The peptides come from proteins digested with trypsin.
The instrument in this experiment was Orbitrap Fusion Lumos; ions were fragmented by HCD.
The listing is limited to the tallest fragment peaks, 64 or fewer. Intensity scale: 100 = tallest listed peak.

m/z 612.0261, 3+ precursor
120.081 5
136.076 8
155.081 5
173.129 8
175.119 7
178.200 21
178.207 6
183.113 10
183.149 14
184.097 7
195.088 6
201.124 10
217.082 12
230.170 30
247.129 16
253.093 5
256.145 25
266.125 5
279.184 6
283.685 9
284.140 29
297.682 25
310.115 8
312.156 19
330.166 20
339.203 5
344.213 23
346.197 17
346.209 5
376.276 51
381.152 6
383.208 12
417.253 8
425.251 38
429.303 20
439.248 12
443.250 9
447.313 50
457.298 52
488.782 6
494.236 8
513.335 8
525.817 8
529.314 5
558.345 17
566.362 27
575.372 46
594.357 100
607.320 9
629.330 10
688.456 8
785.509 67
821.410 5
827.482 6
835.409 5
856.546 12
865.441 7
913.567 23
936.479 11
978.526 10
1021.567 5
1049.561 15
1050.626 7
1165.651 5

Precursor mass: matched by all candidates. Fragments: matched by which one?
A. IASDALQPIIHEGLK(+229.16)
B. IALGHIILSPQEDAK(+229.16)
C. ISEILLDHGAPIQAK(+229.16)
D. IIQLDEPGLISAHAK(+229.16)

(C)
The matched b and y ions number 1 for A, 3 for B, 15 for C and 2 for D.

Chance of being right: 99%
Explained peaks: y1 +K(+229.16) at 376.276; y2 +A at 447.313; y3 +Q at 575.372; y4 +I at 688.456; y5 +P at 785.509; y6 +A at 856.546; y7 +G at 913.567; y8 +H at 1050.626; y8^2 at 525.817; y9 +D at 1165.651; b2 +IS at 201.124; b3 +E at 330.166; b4 +I at 443.250; b9 at 978.526; b10 +A at 1049.561; y2-H2O at 429.303; y3-NH3 at 558.345; b2-H2O at 183.113; b3-H2O at 312.156; a2 at 173.129; a10 at 1021.567; int HGA at 266.125; int DHG at 310.115; int PIQ at 339.203; int DHGA at 381.152; intact tag at 230.170